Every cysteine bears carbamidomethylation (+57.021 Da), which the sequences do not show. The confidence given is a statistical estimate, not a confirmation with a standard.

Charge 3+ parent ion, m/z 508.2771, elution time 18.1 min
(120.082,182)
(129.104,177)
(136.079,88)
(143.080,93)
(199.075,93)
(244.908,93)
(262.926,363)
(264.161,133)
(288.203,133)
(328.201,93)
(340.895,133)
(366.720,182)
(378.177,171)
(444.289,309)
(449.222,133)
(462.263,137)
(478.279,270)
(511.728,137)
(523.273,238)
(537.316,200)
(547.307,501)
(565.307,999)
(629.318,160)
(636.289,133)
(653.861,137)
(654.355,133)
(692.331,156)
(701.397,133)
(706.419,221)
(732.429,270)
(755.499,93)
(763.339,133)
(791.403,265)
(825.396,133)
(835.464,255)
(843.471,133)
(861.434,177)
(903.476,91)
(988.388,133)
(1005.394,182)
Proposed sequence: (pyro)-QRPISPESGEKLAK - low
Measured neutral mass: 1521.809 Da
Peaks accounted for: 732.43: y7 | 366.72: y7^2+ | 523.27: y10^2+ | 478.28: b4 | 565.31: b5 | 791.40: b7 | 843.47: y8-18 | 547.31: b5-18 | 537.32: a5

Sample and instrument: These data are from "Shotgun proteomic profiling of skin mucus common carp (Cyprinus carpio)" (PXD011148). Biological source: Cyprinus carpio. Proteins were subjected to digestion with trypsin. The peptides were measured on TripleTOF 5600.